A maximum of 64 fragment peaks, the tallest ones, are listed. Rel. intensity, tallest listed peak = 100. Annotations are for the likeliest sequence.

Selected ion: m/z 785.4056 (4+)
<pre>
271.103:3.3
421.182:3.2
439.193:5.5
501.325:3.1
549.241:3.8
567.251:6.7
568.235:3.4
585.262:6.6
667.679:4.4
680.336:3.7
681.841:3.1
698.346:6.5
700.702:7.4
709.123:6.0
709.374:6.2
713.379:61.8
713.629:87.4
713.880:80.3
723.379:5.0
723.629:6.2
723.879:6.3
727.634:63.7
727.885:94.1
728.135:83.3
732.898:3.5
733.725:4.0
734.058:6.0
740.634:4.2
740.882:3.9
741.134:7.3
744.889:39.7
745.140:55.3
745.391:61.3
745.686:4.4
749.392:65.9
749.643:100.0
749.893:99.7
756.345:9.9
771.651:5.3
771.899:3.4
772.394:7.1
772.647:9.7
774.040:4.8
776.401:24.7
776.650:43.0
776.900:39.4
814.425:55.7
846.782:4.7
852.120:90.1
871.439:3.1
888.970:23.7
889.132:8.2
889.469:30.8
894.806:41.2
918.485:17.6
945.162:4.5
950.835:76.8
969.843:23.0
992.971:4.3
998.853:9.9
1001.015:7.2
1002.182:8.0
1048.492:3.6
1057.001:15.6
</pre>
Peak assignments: 501.33 y4, 732.90 y13^2, 888.97 y16^2 +PSQ, 1001.02 y18^2 +SH, 667.68 y18^3, 700.70 y19^3 +V, 733.73 y20^3 +V, 814.43 y22^3 +NQ, 852.12 y23^3 +I, 894.81 y24^3 +Q, 918.49 y25^3 +A, 950.84 y26^3 +P, 969.84 y27^3 +G, 727.63 y27^4, 998.85 y28^3 +S, 749.39 y28^4, 585.26 b7, 698.35 b8 +I, 681.84 b14^2, 271.10 b4-H2O, 439.19 b6-H2O, 567.25 b7-H2O, 568.24 b7-NH3, 680.34 b8-H2O, 727.89 y27^4 iso1, 728.14 y27^4 iso2, 734.06 y20^3 iso1, 749.64 y28^4 iso1, 749.89 y28^4 iso2, 889.47 y16^2 iso1
Match: GSSGPAQINQVVSHPSQPLTITAHDDRGIR
Probability correct: 0.90
Chemical formula: C132H216N44O45; Error: -1.1 ppm; Share of listed intensity explained: 60%; Backbone bonds with an ion: 13 of 29; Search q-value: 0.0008; Order taken from the database: G1-S2, N9-Q10, S13-H14, P15-Q17, P18-D26, R27-R30

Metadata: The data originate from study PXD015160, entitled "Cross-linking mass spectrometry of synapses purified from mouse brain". Species sampled: Mus musculus. Experimental condition: material: hippocampal synaptosomes; treatment: DSSO cross-linking. Digestion enzyme: trypsin. Instrument and fragmentation method: LTQ Orbitrap, CID.